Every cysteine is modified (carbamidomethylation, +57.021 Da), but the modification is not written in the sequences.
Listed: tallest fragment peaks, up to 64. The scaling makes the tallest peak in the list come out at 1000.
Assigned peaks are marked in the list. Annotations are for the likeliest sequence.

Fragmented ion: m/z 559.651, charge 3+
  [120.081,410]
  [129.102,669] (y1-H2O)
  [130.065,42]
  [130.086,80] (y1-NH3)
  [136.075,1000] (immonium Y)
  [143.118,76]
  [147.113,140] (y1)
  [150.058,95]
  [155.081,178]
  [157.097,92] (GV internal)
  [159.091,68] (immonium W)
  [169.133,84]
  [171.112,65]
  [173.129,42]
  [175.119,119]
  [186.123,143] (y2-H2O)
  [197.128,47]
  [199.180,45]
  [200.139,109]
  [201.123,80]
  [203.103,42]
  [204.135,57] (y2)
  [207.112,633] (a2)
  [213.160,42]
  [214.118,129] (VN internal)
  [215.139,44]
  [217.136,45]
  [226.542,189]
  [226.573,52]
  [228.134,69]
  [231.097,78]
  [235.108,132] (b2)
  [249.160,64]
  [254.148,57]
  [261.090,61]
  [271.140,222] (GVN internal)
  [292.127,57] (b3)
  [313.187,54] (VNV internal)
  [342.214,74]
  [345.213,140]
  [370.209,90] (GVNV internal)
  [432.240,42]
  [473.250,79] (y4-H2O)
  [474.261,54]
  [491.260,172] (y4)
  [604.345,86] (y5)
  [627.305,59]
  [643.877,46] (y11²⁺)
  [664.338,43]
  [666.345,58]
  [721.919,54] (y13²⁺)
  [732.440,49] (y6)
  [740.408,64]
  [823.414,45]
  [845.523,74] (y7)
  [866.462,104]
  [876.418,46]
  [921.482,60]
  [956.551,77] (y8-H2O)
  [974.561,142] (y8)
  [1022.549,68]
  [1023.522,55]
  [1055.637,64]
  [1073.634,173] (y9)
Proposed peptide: AYGVNVVEIKLPW(kyn)GK
How sure: 90%
Other possibilities: none found
Modifications: oxidation to kynurenine on W13; Elemental formula: C79H125N19O21; Explained intensity: 59%; Bonds covered: 11 of 14; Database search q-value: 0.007; Protein: Serine-pyruvate aminotransferase/archaeal aspartate aminotransferase (Ferpe_0342, H9UAE0); Stretches of unproven order: A1-Y2, N5-V6, P12-W13

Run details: The sample originates from Fervidobacterium pennivorans DSM 9078. Sample details: strain: DSM 9078; genome: CP003260. The digesting enzyme was trypsin. The peptides were measured on Orbitrap Exploris 480.